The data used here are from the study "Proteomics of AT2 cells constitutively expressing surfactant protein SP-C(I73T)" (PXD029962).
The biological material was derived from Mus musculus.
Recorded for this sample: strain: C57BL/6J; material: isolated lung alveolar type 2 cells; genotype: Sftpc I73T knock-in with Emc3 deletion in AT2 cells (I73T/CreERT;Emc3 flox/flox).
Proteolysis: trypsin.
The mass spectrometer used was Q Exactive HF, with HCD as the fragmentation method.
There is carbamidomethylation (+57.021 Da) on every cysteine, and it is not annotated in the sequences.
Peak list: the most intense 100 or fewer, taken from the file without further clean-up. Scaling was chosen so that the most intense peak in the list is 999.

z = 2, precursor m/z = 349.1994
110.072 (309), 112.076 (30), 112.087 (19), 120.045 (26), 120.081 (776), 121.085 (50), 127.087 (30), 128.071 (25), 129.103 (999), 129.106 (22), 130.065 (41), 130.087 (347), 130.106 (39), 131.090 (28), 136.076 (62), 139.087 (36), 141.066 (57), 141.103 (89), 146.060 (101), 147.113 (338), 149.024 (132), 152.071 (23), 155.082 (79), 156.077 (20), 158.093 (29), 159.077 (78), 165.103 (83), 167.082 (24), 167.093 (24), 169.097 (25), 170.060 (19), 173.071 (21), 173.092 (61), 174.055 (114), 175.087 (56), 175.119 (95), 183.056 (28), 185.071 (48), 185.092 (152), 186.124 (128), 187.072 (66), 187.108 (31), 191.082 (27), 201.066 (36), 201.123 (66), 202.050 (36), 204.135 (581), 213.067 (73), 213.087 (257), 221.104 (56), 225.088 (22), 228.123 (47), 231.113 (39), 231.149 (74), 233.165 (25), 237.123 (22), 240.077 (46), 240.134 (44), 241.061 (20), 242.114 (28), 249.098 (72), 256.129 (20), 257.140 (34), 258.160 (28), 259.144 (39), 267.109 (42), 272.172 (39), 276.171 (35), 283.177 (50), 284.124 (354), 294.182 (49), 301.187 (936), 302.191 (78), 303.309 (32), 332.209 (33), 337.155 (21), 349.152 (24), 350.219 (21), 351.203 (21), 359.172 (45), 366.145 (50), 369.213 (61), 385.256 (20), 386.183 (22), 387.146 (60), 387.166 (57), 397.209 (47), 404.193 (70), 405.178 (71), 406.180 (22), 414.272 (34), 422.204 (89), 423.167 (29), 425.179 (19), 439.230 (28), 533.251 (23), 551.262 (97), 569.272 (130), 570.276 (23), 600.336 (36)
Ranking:
* DPAPLGK [tentative]
* DPALPGK [speculative]
These differ by one swap of neighbours.
Measured neutral mass: 696.384 Da
Assignments (best match): 147.113 -> y1, 204.135 -> y2, 414.272 -> y4, 213.087 -> b2, 284.124 -> b3, 129.103 -> y1-H2O, 130.087 -> y1-NH3, 186.124 -> y2-H2O, 187.108 -> y2-NH3, 185.092 -> a2, 256.129 -> a3, 131.090 -> y1-NH3+i